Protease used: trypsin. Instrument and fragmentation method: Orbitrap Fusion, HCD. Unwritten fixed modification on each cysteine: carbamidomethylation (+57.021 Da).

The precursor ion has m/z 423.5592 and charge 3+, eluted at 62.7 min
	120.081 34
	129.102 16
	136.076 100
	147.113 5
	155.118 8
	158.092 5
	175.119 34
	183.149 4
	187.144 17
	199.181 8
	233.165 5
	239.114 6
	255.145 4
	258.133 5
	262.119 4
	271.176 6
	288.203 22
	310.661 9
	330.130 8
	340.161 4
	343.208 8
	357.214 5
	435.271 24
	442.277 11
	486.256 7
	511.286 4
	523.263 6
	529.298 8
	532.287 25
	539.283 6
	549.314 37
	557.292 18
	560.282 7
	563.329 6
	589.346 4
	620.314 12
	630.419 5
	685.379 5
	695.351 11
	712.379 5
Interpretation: KIDEAYNFIR (0.99)
Precursor error: -0.2 ppm | Backbone bonds with an ion: 7 of 9 | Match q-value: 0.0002 | Precursor neutral mass: 1267.656 Da | Residues whose order the peaks leave open: K1-D3
Ion assignments: y(1) = 175.12, y(2) = 288.20, y(3) = 435.27, y(4) = 549.31, y(5) = 712.38, b(3) = 357.21, b(4) = 486.26, b(5) = 557.29, y(1)-NH3 = 158.09, y(2)-NH3 = 271.18, y(4)-NH3 = 532.29, y(5)-NH3 = 695.35, b(5)-H2O = 539.28, a(5) = 529.30, internal-NF = 262.12, immonium F = 120.08, immonium Y = 136.08